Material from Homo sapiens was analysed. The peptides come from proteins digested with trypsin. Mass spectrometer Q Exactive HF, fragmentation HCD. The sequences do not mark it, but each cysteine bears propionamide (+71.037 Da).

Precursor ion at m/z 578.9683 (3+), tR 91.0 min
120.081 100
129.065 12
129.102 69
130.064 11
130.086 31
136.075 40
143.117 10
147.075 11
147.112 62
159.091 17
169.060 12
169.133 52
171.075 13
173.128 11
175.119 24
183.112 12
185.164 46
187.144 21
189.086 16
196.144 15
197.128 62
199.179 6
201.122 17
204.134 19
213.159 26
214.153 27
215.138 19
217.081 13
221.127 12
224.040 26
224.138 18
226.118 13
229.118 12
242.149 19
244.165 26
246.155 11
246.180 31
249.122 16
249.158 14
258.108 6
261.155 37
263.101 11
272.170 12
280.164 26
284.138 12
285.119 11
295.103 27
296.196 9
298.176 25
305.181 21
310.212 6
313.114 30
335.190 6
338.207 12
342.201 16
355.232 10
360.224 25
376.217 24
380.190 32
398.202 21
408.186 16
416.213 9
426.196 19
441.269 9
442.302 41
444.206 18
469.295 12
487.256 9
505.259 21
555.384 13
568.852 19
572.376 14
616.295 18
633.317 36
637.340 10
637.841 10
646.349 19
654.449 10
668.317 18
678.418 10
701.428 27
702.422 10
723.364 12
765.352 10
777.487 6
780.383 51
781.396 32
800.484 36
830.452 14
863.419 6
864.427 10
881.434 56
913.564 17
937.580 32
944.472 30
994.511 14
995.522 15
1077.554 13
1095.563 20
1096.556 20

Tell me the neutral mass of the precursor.
In daltons, 1733.883, from (m/z − 1.00728) × 3.

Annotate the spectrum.
* 120.081 = immonium F
* 129.102 = y1-H2O
* 130.086 = y1-NH3
* 147.112 = y1
* 169.060 = b2-H2O
* 204.134 = y2
* 280.164 = int SIP-H2O
* 298.176 = int SIP
* 305.181 = y3
* 310.212 = int IPV
* 313.114 = b4-H2O
* 376.217 = y4
* 416.213 = a5
* 426.196 = b5-H2O
* 444.206 = b5
* 505.259 = y5
* 616.295 = y6-NH3
* 633.317 = y6
* 637.340 = y12-H2O++
* 637.841 = y12-H2O++ iso1
* 646.349 = y12++
* 723.364 = b8-H2O
* 780.383 = y7
* 863.419 = y8-H2O
* 881.434 = y8
* 994.511 = y9
* 995.522 = y9 iso1
* 1077.554 = y10-H2O
* 1095.563 = y10

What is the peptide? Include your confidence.
EGGSIPVTLTFQEATGK
Confidence in the match: 0.99

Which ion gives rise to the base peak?
That's immonium F at m/z 120.081, in other words the immonium ion of phenylalanine.

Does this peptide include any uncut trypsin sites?
Missed sites: 0.